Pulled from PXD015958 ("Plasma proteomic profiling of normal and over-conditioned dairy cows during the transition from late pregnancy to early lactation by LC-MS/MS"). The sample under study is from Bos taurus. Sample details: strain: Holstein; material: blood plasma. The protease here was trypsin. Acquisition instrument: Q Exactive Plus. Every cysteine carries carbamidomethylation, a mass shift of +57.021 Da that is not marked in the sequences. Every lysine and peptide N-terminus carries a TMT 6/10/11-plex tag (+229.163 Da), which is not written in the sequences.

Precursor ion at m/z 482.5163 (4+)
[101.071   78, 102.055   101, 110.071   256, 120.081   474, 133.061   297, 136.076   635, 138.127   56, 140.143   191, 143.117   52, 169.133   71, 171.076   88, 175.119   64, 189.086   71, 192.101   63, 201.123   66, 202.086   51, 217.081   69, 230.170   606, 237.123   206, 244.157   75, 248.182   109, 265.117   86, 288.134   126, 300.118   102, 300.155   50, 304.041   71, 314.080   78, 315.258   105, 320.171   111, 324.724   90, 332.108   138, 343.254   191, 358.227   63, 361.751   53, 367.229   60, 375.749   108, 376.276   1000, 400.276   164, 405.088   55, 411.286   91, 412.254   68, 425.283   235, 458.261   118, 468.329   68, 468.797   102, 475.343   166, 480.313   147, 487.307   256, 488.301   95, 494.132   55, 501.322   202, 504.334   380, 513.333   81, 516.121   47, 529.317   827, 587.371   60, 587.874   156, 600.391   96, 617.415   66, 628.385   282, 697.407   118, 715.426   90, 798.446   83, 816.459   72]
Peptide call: LGEVSTYTDDLQK 99%
Modified residues: only the fixed ones
Elemental formula: C79[13C]8H141N17[15N]2O29
Monoisotopic mass: 1926.0352 Da
Precursor error: +0.5 ppm
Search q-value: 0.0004
From protein: Apolipoprotein A-IV (APOA4, Q32PJ2)
Protein positions: 66-78
Species: Bos taurus
Order taken from the database: Y7-D10
Fragment assignments:
* 101.071 = immonium Q
* 102.055 = immonium E
* 136.076 = immonium Y
* 171.076 = int ST-H2O
* 189.086 = int ST
* 217.081 = int TD
* 230.170 = tag ion
* 237.123 = int TY-CO
* 244.157 = y2-NH3²⁺
* 265.117 = int TY
* 315.258 = a1
* 332.108 = int TDD
* 343.254 = b1
* 376.276 = y1
* 400.276 = b2
* 487.307 = y2-NH3
* 501.322 = a3
* 504.334 = y2
* 529.317 = b3
* 600.391 = y3-NH3
* 617.415 = y3
* 628.385 = b4
* 697.407 = b5-H2O
* 715.426 = b5
* 798.446 = b6-H2O
* 816.459 = b6